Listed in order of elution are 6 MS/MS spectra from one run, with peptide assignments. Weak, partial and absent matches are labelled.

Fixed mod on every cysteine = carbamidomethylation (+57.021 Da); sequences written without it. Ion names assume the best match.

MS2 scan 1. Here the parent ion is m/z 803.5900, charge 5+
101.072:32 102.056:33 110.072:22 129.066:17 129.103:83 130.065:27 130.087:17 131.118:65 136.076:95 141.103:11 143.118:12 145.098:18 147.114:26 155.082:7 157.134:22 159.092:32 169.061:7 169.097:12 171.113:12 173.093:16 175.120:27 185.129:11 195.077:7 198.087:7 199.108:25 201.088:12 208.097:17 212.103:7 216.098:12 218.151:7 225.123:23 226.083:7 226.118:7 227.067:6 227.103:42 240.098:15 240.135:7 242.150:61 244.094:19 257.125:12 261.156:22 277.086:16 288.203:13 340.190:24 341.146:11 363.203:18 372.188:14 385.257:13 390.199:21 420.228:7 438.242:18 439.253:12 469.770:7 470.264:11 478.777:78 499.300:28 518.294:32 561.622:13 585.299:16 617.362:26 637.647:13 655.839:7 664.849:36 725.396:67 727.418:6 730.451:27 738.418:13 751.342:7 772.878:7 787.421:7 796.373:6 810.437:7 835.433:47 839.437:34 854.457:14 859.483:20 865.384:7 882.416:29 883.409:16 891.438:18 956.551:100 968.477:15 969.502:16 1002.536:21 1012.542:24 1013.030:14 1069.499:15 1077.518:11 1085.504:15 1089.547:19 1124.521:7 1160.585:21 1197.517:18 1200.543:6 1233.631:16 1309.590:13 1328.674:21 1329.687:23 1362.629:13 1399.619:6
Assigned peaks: 147.11 -> y1+ +K, 261.16 -> y2+ +N, 390.20 -> y3+ +E, 518.29 -> y4+ +K, 617.36 -> y5+ +V, 730.45 -> y6+ +I, 859.48 -> y7+ +E, 956.55 -> y8+ +P, 478.78 -> y8++, 1233.63 -> y11+ +GGY, 242.15 -> b2+ +LQ, 129.10 -> y1-H2O+, 130.09 -> y1-NH3+, 372.19 -> y3-H2O+, 469.77 -> y8-H2O++, 470.26 -> y8-NH3++, 225.12 -> b2-NH3+, 244.09 -> internal-DGA, 340.19 -> internal-PEI, 439.25 -> internal-PEIV, 101.07 -> imm. Q, 102.06 -> imm. E, 136.08 -> imm. Y, 159.09 -> imm. W
Interpretation: LQQQQRPEDAEDGAEGGGKRGEAGWEGGYPEIVKENK via the M+1 peak, moderate, 80%

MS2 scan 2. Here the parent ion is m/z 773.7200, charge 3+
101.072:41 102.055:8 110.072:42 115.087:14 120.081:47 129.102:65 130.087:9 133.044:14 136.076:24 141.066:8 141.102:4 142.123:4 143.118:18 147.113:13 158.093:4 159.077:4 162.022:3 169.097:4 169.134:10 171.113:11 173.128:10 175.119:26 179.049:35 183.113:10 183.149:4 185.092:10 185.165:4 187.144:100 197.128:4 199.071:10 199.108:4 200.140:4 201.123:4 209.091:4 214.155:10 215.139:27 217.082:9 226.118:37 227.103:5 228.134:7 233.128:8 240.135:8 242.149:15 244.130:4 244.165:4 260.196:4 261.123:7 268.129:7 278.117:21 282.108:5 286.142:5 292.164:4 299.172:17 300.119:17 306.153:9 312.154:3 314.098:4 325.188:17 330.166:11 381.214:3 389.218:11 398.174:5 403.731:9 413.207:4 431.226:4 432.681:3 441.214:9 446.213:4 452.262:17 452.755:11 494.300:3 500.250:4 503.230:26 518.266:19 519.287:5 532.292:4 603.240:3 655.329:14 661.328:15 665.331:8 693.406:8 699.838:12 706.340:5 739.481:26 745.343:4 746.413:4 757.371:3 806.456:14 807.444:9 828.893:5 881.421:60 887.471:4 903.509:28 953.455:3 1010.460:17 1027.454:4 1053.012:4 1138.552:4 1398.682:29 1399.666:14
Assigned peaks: 175.12 -> y1+ +R, 518.27 -> y5+, 655.33 -> y6+ +H, 881.42 -> y8+ +PE, 441.21 -> y8++, 1010.46 -> y9+ +E, 1138.55 -> y10+ +K, 1398.68 -> y12+ +PY, 699.84 -> y12++, 215.14 -> b2+ +TL, 330.17 -> b3+ +D, 158.09 -> y1-NH3+, 500.25 -> y5-H2O+, 828.89 -> y14-NH3++, 197.13 -> b2-H2O+, 312.15 -> b3-H2O+, 413.21 -> b4-H2O+, 187.14 -> a2+, 389.22 -> internal-LQF, 101.07 -> imm. Q, 102.06 -> imm. E, 110.07 -> imm. H, 120.08 -> imm. F, 136.08 -> imm. Y
Interpretation: TLDTTLQFPYKEPEHSAGQR via the M+1 peak, high, 90%
Mods: none
Chemical formula: C102H156N28O34
Theoretical neutral mass: 2317.1339 Da
Bonds covered: 9 of 19

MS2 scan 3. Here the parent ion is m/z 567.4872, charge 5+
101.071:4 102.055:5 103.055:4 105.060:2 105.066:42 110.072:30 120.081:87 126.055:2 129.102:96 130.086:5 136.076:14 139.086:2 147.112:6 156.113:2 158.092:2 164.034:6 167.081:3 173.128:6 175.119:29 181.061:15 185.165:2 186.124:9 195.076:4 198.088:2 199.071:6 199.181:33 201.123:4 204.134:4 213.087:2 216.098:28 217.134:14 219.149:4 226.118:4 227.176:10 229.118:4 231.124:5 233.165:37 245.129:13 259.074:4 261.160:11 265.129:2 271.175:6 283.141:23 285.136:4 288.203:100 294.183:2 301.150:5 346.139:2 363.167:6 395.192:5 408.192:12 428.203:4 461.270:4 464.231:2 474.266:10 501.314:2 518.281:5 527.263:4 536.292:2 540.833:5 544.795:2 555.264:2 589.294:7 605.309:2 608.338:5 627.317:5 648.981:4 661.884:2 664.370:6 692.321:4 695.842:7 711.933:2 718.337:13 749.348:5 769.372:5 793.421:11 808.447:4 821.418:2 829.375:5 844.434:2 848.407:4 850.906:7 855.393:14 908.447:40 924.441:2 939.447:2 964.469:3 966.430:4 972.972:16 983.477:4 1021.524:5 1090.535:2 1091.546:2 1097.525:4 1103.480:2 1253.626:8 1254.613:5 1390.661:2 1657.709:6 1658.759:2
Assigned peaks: 175.12 -> y1+ +R, 288.20 -> y2+ +I, 474.27 -> y4+ +AD, 589.29 -> y5+ +D, 718.34 -> y6+ +E, 855.39 -> y7+ +H, 428.20 -> y7++, 983.48 -> y8+ +K, 1097.53 -> y9+ +N, 1253.63 -> y11+ +GV, 627.32 -> y11++, 1390.66 -> y12+ +H, 695.84 -> y12++, 464.23 -> y12+++, 769.37 -> y13++ +F, 850.91 -> y14++ +Y, 924.44 -> y15++ +F, 972.97 -> y16++ +P, 648.98 -> y16+++, 216.10 -> b2+ +SQ, 363.17 -> b3+ +F, 158.09 -> y1-NH3+, 271.18 -> y2-NH3+, 964.47 -> y16-NH3++, 198.09 -> b2-H2O+, 199.07 -> b2-NH3+, 346.14 -> b3-NH3+, 186.12 -> internal-GK, 199.18 -> internal-LI-CO, 201.12 -> internal-IN(deam)-CO, 217.13 -> internal-PF-CO, 227.18 -> internal-LI, 229.12 -> internal-IN(deam), 233.17 -> internal-FL-CO, 245.13 -> internal-PF, 261.16 -> internal-FL, 285.14 -> internal-FH, 301.15 -> internal-N(deam)GK, 408.19 -> internal-PFY, 692.32 -> internal-PFYFH, 101.07 -> imm. Q, 102.06 -> imm. E, 110.07 -> imm. H, 120.08 -> imm. F, 136.08 -> imm. Y
Interpretation: SQFLIN(deam)GKPFYFHGVNKHEDADIR, very high, 98%
Mods: deamidation on N6
Chemical formula: C130H189N35O37
Theoretical neutral mass: 2832.3984 Da
Bonds covered: 16 of 23

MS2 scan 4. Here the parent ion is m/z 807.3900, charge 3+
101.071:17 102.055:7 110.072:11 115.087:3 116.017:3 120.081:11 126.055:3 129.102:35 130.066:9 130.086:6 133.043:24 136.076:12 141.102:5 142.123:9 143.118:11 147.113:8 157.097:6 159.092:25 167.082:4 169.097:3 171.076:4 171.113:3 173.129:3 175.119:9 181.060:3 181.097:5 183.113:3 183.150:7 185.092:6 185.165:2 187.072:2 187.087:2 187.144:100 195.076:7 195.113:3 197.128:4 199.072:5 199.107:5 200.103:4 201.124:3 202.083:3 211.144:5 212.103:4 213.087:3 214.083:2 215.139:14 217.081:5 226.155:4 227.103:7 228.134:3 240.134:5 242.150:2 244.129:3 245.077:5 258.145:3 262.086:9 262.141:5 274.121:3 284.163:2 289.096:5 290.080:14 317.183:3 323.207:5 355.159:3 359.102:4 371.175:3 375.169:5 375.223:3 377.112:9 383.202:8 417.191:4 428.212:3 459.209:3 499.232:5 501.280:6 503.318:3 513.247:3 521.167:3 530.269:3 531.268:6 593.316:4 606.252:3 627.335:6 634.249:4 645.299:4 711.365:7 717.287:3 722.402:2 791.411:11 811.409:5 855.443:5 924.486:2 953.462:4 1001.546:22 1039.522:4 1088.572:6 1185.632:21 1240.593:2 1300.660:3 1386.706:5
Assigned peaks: 147.11 -> y1+ +K, 262.14 -> y2+ +D, 375.22 -> y3+ +L, 503.32 -> y4+ +K, 791.41 -> y6+ +CQ, 1001.55 -> y8+ +PI, 501.28 -> y8++, 1088.57 -> y9+ +S, 1185.63 -> y10+ +P, 593.32 -> y10++, 1386.71 -> y12+ +SN, 215.14 -> b2+ +TI, 375.17 -> b3+ +C, 129.10 -> y1-H2O+, 130.09 -> y1-NH3+, 244.13 -> y2-H2O+, 197.13 -> b2-H2O+, 717.29 -> b7-H2O+, 187.14 -> a2+, 240.13 -> internal-SGI-H2O, 258.15 -> internal-SGI, 359.10 -> internal-CES-H2O, 371.18 -> internal-PIC, 377.11 -> internal-CES, 417.19 -> internal-CQK, 499.23 -> internal-PICQ, 101.07 -> imm. Q, 102.06 -> imm. E, 133.04 -> imm. C(cam), 159.09 -> imm. W
Interpretation: TICESSGIWSNPSPICQKLDK, very high, 99%
Mods: only the fixed ones
Chemical formula: C103H166N28O35S2
Theoretical neutral mass: 2419.1512 Da
Bonds covered: 11 of 20

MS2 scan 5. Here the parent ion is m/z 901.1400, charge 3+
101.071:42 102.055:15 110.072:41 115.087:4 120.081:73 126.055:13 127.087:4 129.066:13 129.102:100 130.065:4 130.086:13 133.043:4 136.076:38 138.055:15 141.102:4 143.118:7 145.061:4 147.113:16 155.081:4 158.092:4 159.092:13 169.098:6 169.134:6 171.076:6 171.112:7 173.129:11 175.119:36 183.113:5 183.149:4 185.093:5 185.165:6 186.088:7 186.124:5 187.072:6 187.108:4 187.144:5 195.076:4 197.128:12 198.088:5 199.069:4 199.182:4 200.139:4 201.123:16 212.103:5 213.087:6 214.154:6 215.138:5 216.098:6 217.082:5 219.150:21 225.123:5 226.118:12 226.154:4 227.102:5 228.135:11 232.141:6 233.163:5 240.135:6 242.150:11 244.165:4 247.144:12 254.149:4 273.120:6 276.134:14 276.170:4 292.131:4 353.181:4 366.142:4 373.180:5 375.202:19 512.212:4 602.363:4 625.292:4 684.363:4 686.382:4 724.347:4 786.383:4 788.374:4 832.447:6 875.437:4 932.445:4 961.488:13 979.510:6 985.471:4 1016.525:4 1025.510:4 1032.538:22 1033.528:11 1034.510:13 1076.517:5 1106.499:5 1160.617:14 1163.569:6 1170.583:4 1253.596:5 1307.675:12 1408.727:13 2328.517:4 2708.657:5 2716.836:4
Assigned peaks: 175.12 -> y1+ +R, 232.14 -> y2+ +G, 602.36 -> y5+ +ELK, 832.45 -> y7+ +TE, 961.49 -> y8+ +E, 1032.54 -> y9+ +A, 1160.62 -> y10+ +K, 1307.68 -> y11+ +F, 1408.73 -> y12+ +T, 247.14 -> b2+ +VF, 375.20 -> b3+ +Q, 1016.53 -> b9+, 158.09 -> y1-NH3+, 1034.51 -> y18-NH3++, 219.15 -> a2+, 273.12 -> internal-QSG, 101.07 -> imm. Q, 102.06 -> imm. E, 120.08 -> imm. F, 136.08 -> imm. Y
Interpretation: VFQLQQSGQLYTFKAETEELKGR via the M+1 peak, high, 90%
Mods: none
Chemical formula: C121H190N32O38
Theoretical neutral mass: 2699.3919 Da
Bonds covered: 12 of 22

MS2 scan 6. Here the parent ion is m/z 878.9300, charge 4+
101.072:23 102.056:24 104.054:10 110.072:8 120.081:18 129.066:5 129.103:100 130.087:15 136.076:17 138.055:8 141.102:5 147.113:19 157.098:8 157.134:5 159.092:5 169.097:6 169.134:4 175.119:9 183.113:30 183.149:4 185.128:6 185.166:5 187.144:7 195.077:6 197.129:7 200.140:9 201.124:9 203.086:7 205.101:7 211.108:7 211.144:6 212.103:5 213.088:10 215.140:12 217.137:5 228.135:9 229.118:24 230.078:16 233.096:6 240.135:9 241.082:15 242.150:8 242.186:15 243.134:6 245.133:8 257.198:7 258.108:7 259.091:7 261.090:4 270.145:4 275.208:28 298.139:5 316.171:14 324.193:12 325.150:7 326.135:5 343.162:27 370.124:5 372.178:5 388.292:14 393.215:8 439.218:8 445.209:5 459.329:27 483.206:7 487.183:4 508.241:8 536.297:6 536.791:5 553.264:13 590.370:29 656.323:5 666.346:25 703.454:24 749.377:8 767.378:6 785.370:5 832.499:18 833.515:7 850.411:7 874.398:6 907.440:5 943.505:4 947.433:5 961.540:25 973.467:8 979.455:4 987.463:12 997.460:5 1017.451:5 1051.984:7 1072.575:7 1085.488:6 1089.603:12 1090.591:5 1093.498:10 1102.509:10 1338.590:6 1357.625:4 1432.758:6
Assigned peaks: 147.11 -> y1+ +K, 275.21 -> y2+ +K, 388.29 -> y3+ +L, 459.33 -> y4+ +A, 590.37 -> y5+ +M, 703.45 -> y6+ +L, 832.50 -> y7+ +E, 961.54 -> y8+ +E, 1089.60 -> y9+ +Q, 228.14 -> b2+ +QV, 129.10 -> y1-H2O+, 130.09 -> y1-NH3+, 257.20 -> y2-H2O+, 1072.58 -> y9-NH3+, 536.30 -> y9-H2O++, 536.79 -> y9-NH3++, 211.11 -> b2-NH3+, 324.19 -> b3-NH3+, 439.22 -> b4-NH3+, 553.26 -> b5-NH3+, 666.35 -> b6-NH3+, 101.07 -> a1+, 200.14 -> a2+, 316.17 -> internal-LMA, 343.16 -> internal-LDN, 372.18 -> internal-EEL, 445.21 -> internal-ELMA, 102.06 -> imm. E, 104.05 -> imm. M, 136.08 -> imm. Y
Interpretation: QVLDNLTMEK(ac)SDLEMQYETLQEELMALKK, high, 85%
Mods: acetylation on K10
Chemical formula: C151H250N36O53S3
Theoretical neutral mass: 3511.7136 Da
Bonds covered: 10 of 28

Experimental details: Sample organism: Homo sapiens. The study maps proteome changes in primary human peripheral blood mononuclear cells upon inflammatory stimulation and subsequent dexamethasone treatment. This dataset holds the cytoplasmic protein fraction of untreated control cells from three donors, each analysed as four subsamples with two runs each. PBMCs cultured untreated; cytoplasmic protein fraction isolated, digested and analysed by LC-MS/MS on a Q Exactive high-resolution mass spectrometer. Sample conditions: material: peripheral blood mononuclear cells; treatment: untreated control; extract: cytoplasmic proteins; method: LC-MS/MS, Q Exactive. Digestion protease: trypsin. The experiment used HCD for fragmentation.